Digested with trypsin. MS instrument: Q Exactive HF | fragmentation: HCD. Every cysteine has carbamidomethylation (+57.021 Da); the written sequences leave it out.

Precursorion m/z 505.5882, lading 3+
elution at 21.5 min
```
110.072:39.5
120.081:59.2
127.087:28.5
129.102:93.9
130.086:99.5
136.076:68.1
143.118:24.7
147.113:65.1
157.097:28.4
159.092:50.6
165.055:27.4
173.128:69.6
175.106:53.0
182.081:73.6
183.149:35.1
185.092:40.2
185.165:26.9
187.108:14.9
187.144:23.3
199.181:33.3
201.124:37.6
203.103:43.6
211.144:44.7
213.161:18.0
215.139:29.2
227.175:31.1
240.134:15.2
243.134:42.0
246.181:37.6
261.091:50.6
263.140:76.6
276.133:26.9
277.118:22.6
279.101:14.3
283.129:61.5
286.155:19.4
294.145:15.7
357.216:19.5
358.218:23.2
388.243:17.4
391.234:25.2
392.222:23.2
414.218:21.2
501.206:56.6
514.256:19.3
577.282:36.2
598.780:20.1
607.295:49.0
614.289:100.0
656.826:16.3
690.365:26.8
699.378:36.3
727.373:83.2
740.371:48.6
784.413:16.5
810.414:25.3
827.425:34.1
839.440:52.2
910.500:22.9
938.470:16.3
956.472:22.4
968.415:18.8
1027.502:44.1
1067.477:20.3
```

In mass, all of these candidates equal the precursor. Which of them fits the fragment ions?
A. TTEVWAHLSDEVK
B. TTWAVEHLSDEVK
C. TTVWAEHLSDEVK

Pick C, TTVWAEHLSDEVK. Count the b and y ions that match: 9 for A, 10 for B and 13 for C.

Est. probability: 99%
Fragment matches:
ion	m/z
immonium H	110.072
y1-H2O	129.102
y1-NH3	130.086
y1	147.113
immonium W	159.092
a2	175.106
b2-H2O	185.092
b2	203.103
y2	246.181
y3-H2O	357.216
y7++	414.218
y9++	514.256
y5	577.282
y10-NH3++	598.780
y10++	607.295
y11++	656.826
y6	690.365
y7	827.425
b8	938.470
y8	956.472
y9	1027.502